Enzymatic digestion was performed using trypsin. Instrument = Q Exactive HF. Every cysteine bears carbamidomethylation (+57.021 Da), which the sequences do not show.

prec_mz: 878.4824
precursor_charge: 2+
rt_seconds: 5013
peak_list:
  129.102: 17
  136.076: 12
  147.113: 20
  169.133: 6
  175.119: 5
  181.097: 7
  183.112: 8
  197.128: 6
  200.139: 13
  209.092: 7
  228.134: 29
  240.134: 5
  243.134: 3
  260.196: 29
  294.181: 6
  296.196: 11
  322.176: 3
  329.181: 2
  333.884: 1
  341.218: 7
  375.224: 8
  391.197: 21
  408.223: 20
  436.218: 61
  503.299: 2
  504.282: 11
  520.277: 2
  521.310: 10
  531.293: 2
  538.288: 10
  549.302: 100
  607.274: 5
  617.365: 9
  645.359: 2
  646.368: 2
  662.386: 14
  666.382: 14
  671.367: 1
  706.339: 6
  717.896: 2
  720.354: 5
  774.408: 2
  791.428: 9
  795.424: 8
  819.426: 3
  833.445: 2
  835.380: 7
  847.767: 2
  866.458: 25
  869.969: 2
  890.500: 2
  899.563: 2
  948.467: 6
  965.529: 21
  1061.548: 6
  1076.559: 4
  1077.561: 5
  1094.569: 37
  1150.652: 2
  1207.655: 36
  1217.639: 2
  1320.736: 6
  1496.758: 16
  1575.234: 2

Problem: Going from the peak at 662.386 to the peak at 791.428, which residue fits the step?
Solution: The gap equals 129.042 and corresponds to glutamate (E), which has a residue mass of 129.043.

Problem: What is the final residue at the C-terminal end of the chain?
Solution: Lysine (K).

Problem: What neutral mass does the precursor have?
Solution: That works out to 1754.950 Da: (m/z − 1.00728) × 2.

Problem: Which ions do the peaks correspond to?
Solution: 549.302 b5 | 436.218 b4 | 1094.569 y9 | 1207.655 y10 | 260.196 y2 | 228.134 LN internal | 866.458 y7 | 965.529 y8 | 147.113 y1 | 408.223 a4 | 129.102 y1-H2O | 1496.758 b13 | 662.386 b6 | 666.382 y5 | 200.139 LN-CO internal | 136.076 imm(Y) | 538.288 y4 | 521.310 a5 | 791.428 b7 | 795.424 y6 | 375.224 y3 | 341.218 LNL internal | 181.097 a2 | 209.092 b2 | 294.181 a3 | 1320.736 y11 | 1077.561 y9-H2O 13C | 1076.559 y9-H2O | 243.134 LE internal | 322.176 b3 | 869.969 parent-NH3++ | 774.408 b7-NH3 | 329.181 AEK internal | 531.293 b5-H2O | 717.896 y12++ | 645.359 b6-NH3 | 890.500 b8 | 520.277 y4-H2O

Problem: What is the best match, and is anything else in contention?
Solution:
#1 (-17.03)-QPLNLLEVAEKYDIK, probability 99%

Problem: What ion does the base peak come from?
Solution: The annotation at m/z 549.302 is b5, which stands for the first 5 residues (QPLNL), charge 1+.

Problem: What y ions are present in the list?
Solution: y1, y2, y3, y4, y5, y6, y7, y8, y9, y10, y11 and y12.

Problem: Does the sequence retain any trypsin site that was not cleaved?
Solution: 1 altogether: after K11.

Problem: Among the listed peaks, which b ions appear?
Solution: b2, b3, b4, b5, b6, b7, b8 and b13.